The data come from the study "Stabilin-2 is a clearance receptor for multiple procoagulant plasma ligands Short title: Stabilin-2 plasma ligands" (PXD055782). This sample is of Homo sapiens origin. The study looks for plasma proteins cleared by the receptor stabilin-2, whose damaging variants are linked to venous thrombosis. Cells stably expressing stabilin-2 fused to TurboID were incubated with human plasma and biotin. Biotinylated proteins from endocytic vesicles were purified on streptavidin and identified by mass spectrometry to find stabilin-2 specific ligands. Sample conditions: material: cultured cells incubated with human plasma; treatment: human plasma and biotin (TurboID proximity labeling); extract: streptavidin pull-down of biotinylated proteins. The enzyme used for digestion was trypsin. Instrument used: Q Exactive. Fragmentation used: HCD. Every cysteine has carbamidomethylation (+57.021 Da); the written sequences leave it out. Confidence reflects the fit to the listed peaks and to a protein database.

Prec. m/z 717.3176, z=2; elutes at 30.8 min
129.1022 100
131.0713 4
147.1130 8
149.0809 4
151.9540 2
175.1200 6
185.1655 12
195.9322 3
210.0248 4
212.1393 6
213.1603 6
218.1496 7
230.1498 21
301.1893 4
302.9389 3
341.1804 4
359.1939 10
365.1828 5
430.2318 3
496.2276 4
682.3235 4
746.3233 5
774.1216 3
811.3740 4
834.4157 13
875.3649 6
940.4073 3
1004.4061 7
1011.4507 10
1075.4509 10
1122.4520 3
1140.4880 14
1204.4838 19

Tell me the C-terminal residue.
Lysine (K)

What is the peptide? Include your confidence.
TKEAEESYMM[Oxidation]AK
Chance of being right: 85%
Alternative assignments: TKEAEESYM[Oxidation]MAK (confidence 10%)
Same sequence; the site is what is uncertain.

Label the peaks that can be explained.
129.1022 is y1-H2O; 147.1130 is y1; 212.1393 is b2-H2O; 218.1496 is y2; 230.1498 is b2; 301.1893 is y3-CH4SO; 341.1804 is b3-H2O; 359.1939 is b3; 365.1828 is y3; 430.2318 is b4; 496.2276 is y4; 682.3235 is y6-CH4SO; 746.3233 is y6; 875.3649 is y7; 940.4073 is y8-CH4SO; 1004.4061 is y8; 1011.4507 is y9-CH4SO; 1075.4509 is y9; 1140.4880 is y10-CH4SO; 1204.4838 is y10

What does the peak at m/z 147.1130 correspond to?
m/z 147.1130 is labelled y1, which refers to the last residue (K), charge 1+.

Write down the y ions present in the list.
y1, y2, y3, y4, y6, y7, y8, y9 and y10.

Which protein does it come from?
Protein O-mannosyl-transferase TMTC3 (TMTC3, Q6ZXV5), residues 496 to 507.

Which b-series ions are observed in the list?
b2, b3 and b4.